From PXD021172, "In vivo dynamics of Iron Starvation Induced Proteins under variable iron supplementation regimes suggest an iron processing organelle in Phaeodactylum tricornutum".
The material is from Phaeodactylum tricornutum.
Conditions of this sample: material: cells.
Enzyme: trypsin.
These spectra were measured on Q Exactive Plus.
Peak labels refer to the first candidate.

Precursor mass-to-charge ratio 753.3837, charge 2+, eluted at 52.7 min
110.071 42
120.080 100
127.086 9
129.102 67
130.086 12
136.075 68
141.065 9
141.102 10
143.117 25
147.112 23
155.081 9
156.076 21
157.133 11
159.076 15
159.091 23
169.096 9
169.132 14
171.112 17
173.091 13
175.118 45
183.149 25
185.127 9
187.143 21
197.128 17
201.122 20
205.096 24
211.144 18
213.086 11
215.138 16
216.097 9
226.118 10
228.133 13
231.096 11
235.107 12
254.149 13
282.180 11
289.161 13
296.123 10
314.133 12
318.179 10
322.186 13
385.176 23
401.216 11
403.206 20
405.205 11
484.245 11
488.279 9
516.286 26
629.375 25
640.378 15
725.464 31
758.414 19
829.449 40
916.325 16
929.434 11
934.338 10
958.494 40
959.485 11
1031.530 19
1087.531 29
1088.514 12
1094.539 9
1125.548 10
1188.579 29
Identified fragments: none made
Assignment: unidentified